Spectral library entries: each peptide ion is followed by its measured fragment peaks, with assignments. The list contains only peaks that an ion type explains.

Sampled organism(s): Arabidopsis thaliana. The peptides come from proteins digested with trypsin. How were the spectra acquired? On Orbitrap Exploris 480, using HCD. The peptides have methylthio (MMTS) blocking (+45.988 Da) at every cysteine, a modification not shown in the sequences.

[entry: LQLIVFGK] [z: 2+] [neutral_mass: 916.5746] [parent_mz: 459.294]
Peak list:
120.081 <859> imm. F
129.103 <1868> y1-18
130.087 <1214> y1-17
147.113 <1631> y1
186.124 <991> y2-18
199.181 <1512> internal LI-28
204.134 <3408> y2
213.161 <1321> internal IV
214.155 <1498> a2
225.124 <3286> b2-17
227.176 <2347> internal LI
242.151 <7505> b2
326.246 <1968> internal LIV
338.207 <1163> b3-17
351.204 <10000> y3
355.235 <2040> b3
450.271 <4583> y4
563.357 <2756> y5
676.440 <8369> y6
787.477 <3611> y7-17
804.504 <1552> y7
//
Match confidence: firm

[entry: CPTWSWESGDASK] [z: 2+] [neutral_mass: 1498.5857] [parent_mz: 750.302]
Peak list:
122.010 <488> a1
129.103 <2862> y1-18
130.087 <977> y1-17
147.113 <2067> y1
159.092 <3346> imm. W
171.114 <1417> internal PT-28
199.109 <1522> internal PT
219.063 <3673> a2
234.146 <2133> y2
247.058 <3305> b2
260.140 <1467> internal TW-28
274.120 <612> y6-17(2+)
288.136 <725> internal TW
305.183 <1527> y3
330.095 <2194> b3-18
348.106 <4388> b3
403.163 <644> internal SWE
420.213 <495> y4
477.233 <1582> y5
516.178 <440> b4-18
564.264 <3699> y6
618.269 <527> y11-18(2+)
621.217 <513> b5
675.298 <739> y7-18
675.806 <995> y12(2+)
693.308 <3136> y7
879.386 <4440> y8
948.413 <984> y9-18
966.420 <10000> y9
1134.492 <397> y10-18
1152.501 <4228> y10
1235.547 <589> y11-18
1253.551 <2937> y11
//
Match confidence: firm

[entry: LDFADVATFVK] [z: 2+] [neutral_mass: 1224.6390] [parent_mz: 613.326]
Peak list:
120.081 <10000> imm. F
129.103 <493> y1-18
130.087 <545> y1-17
147.113 <927> y1
187.108 <211> internal DV-28
191.118 <1360> internal FA-28
201.124 <2761> a2
215.104 <138> internal DV
219.113 <815> internal FA
229.119 <4116> b2
235.108 <1049> internal DF-28
246.182 <903> y2
249.124 <241> internal TF
263.104 <745> internal DF
286.140 <384> internal ADV
302.151 <543> internal ATF-18
320.162 <236> internal ATF
334.141 <1375> internal DFA
348.193 <227> a3
357.178 <224> internal ADVA
376.187 <962> b3
387.189 <327> internal DVAT
393.250 <1372> y3
419.230 <408> a4
433.210 <298> internal FADV
447.224 <169> b4
449.168 <548> internal DFAD
494.299 <1598> y4
547.324 <189> y5-18
565.336 <2279> y5
664.405 <1870> y6
761.423 <143> y7-18
779.432 <4475> y7
850.469 <4011> y8
997.538 <3088> y9
1094.558 <205> y10-18
1112.565 <2191> y10
//
Match confidence: firm